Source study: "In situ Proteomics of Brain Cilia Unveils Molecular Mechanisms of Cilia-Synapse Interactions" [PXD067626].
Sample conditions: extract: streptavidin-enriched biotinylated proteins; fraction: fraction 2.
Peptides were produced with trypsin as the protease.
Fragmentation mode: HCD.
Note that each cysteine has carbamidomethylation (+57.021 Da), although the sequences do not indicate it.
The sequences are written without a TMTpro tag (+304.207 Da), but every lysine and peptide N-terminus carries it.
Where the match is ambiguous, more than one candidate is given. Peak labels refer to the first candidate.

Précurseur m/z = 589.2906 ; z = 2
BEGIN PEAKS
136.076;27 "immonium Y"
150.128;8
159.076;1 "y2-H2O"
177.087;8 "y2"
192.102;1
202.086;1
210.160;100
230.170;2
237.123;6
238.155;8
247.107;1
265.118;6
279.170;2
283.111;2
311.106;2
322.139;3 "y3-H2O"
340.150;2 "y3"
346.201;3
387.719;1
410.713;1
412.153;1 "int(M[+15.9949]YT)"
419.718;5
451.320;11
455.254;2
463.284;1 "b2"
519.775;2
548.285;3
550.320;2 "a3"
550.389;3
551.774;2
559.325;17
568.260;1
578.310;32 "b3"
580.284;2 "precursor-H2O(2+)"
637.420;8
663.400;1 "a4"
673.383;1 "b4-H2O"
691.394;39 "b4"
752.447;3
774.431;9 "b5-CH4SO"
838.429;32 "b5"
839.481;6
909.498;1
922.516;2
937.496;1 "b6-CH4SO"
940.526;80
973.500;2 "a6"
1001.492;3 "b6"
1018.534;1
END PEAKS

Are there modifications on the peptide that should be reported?
Yes, oxidation on M5.

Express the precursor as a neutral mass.
The value is 1176.567 Da, the product of (m/z − 1.00728) and 2.

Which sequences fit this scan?
GTDIM[+15.9949]YTG
ID confidence: confident

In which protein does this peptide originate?
ADP/ATP translocase 2 (Slc25a5, P51881), residues 246 to 253.